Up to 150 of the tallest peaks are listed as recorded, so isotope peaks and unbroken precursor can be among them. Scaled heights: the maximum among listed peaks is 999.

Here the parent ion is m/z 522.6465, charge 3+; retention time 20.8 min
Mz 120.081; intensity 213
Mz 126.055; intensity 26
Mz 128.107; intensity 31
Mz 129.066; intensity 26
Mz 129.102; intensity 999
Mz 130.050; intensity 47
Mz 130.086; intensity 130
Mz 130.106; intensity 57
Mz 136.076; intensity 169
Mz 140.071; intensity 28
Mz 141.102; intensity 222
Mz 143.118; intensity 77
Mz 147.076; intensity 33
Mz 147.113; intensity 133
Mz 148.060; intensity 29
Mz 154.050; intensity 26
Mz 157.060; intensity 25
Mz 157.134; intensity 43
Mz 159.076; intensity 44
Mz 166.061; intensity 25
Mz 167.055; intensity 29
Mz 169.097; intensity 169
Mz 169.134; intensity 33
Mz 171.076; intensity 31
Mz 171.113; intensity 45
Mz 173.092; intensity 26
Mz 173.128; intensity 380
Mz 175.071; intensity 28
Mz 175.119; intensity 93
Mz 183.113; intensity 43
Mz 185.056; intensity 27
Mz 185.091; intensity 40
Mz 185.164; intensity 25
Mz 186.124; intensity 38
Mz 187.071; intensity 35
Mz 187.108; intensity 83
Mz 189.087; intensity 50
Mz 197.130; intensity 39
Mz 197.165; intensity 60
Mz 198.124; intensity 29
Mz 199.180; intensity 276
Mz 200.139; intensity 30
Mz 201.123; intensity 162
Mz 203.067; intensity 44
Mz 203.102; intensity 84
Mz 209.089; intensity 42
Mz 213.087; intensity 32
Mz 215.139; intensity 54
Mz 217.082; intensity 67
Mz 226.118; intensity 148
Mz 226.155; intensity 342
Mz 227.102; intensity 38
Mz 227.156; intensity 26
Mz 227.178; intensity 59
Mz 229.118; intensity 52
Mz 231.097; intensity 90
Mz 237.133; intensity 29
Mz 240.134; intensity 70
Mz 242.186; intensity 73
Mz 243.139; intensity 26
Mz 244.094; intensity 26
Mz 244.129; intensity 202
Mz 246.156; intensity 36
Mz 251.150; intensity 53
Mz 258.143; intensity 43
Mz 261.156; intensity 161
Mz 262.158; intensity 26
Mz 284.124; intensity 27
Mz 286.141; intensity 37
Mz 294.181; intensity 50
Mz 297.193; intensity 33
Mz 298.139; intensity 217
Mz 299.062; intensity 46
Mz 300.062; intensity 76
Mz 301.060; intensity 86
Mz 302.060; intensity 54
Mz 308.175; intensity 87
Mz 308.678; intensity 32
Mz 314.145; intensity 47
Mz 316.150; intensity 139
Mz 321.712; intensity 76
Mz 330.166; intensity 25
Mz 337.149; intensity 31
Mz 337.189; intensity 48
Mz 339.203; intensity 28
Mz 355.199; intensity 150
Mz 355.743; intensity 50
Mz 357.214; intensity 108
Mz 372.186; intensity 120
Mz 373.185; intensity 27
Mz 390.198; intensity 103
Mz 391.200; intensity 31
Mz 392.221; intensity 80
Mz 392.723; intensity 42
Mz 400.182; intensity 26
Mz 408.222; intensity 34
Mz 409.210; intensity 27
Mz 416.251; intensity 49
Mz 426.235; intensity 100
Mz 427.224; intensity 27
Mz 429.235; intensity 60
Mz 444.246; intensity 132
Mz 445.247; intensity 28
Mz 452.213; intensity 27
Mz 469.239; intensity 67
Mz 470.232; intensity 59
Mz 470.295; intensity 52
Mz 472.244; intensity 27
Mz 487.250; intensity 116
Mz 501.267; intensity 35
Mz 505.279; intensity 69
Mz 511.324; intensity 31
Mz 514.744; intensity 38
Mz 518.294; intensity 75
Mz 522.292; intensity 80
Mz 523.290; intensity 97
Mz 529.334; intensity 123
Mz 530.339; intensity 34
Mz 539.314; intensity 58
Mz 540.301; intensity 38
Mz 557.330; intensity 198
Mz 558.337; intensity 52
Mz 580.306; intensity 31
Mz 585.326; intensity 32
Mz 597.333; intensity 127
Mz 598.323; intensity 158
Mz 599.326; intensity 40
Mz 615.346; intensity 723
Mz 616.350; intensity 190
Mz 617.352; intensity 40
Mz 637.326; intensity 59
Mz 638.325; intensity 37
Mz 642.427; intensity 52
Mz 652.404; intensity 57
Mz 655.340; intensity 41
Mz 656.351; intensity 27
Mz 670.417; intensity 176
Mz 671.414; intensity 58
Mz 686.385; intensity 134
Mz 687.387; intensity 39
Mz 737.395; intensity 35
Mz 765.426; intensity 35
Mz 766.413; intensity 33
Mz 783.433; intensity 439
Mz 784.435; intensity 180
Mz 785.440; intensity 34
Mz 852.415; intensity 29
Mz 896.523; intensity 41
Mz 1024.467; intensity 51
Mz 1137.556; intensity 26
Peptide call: ILKDSLLPAPKENK [confident]
Mods: none | Chemical formula: C71H124N18O21 | Calculated mass: 1564.9188 Da | Mass error: -0.7 ppm | Protein match: UTP--glucose-1-phosphate uridylyltransferase (AA0117_g7352, A0A177DF97) | Order taken from the database: K3-D4
Marked peaks: 129.102 -> y1-H2O | 615.346 -> y5 | 783.433 -> y7 | 199.180 -> a2 | 298.139 -> internal DSL-H2O | 244.129 -> y2-NH3 | 557.330 -> b5 | 616.350 -> y5 isotope | 784.435 -> y7 isotope | 670.417 -> b6 | 261.156 -> y2 | 598.323 -> y5-NH3 | 355.199 -> internal PKE | 316.150 -> internal DSL | 686.385 -> y6 | 147.113 -> y1 | 444.246 -> internal LKDS | 130.086 -> y1-NH3 | 597.333 -> y5-H2O | 529.334 -> a5 | 372.186 -> y3-H2O | 357.214 -> internal LKD | 390.198 -> y3 | 426.235 -> internal APKE | 523.290 -> internal PAPKE | 308.175 -> y5++ | 392.221 -> y7++ | 518.294 -> y4 | 469.239 -> internal PKEN | 429.235 -> internal DSLL | 227.178 -> b2 | 637.326 -> internal PAPKEN | 671.414 -> b6 isotope | 539.314 -> b5-H2O | 130.106 -> y1-H2O isotope | 652.404 -> b6-H2O | 470.295 -> b4 | 558.337 -> b5 isotope | 337.189 -> internal PKE-H2O | 392.723 -> y7++ isotope | 896.523 -> y8 | 599.326 -> y5-NH3 isotope | 617.352 -> y5 2nd isotope | 687.387 -> y6 isotope | 540.301 -> b5-NH3 | 638.325 -> internal PAPKEN isotope | 501.267 -> y4-NH3 | 765.426 -> y7-H2O | 530.339 -> a5 isotope | 785.440 -> y7 2nd isotope | 766.413 -> y7-NH3 | 297.193 -> internal APK | 169.134 -> b3-H2O++ | 308.678 -> y5++ isotope | 391.200 -> y3 isotope | 445.247 -> internal LKDS isotope | 262.158 -> y2 isotope

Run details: Sample conditions: organism: Alternaria alternata; material: resting conidia. The protein sample was treated with trypsin for digestion. The data come from Q Exactive.